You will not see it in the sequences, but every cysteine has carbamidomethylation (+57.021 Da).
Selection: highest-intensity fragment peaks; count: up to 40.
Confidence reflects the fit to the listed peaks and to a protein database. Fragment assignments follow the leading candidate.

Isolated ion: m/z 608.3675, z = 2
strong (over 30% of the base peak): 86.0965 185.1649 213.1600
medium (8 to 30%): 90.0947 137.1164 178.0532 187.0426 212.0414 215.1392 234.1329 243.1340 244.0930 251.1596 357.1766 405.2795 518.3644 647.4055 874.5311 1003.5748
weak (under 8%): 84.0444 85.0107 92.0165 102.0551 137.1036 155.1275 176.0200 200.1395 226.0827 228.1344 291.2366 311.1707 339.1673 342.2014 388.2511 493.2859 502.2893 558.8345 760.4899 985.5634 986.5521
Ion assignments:
Imm-E-18 84.0444
Imm-L/I 86.0965
Imm-E 102.0551
y1-18 137.1164
y1 155.1275
a2 185.1649
internal NI-28 200.1395
b2 213.1600
internal LE-28 215.1392
internal EN-18 226.0827
internal NI 228.1344
internal LE 243.1340
internal EN 244.0930
internal NK(+8.01) 251.1596
y2 291.2366
internal LEN-18 339.1673
b3 342.2014
internal LEN 357.1766
y3-17 388.2511
y3 405.2795
y8-18^2 493.2859
y8^2 502.2893
y4 518.3644
y9^2 558.8345
y5 647.4055
y6 760.4899
y7 874.5311
y8-18 985.5634
y8-17 986.5521
y8 1003.5748
Matches:
#1 VLENIELNK(+8.01)K(+8.01) [near certain, 99%]
Chemical formula: C41[13C]12H94N10[15N]4O17 | Theoretical neutral mass: 1214.7205 Da | Error: -0.1 ppm | Explained intensity: 85% | Bonds covered: 9 of 9 | Residues whose order the peaks leave open: none

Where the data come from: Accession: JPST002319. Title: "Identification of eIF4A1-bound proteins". organism=Homo sapiens. The sample: strain: HEK293; material: cells; extract: streptavidin pulldown; silac mix: light naive cells vs heavy SBP-tagged eIF4A1-expressing cells. The proteins were cleaved with trypsin. Spectrometer: Q Exactive.